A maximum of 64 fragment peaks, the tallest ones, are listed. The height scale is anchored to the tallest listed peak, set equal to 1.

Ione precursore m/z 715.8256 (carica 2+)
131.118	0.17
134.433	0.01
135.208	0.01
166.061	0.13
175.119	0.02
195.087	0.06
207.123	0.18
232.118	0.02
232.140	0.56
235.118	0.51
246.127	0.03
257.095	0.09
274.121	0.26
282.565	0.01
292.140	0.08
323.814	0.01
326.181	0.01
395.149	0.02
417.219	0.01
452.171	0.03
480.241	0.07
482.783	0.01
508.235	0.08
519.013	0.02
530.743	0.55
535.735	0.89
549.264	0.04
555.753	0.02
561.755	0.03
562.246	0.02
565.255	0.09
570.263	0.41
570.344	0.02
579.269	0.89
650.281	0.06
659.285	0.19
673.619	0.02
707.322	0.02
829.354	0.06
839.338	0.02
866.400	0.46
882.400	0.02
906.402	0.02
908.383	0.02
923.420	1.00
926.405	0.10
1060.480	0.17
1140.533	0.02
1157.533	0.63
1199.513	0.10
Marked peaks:
175.119 → y1
232.140 → y2
549.264 → y5
866.400 → y8
923.420 → y9
1060.480 → y10
530.743 → y10++
1157.533 → y11
579.269 → y11++
659.285 → y12++
274.121 → b2
508.235 → b4
565.255 → b5
882.400 → b8
1199.513 → b11
906.402 → y9-NH3
570.263 → y11-H2O++
650.281 → y12-H2O++
246.127 → a2
480.241 → a4
195.087 → int. HG
207.123 → int. PH-CO
235.118 → int. PH
292.140 → int. PHG
395.149 → int. C(+57.02)PH
452.171 → int. C(+57.02)PHG
Sequence: IC(+57.02)PHGPGYTTDGR
Reliability: 0.99
Bond coverage: 8 of 12
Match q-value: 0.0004
Protein's organism: Homo sapiens
Observed mass: 1429.637 Da
Stretches of unproven order: P6-Y8, T9-D11

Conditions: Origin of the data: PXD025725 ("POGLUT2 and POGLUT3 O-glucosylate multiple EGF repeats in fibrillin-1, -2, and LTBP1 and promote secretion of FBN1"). Organism(s): Homo sapiens. Experimental condition: strain: HEK293T; material: recombinant protein purified from conditioned medium; genotype: wild type; protein: FBN2 C-terminal fragment. Enzyme used for proteolysis: trypsin. Instrument: Q Exactive; fragmentation: HCD.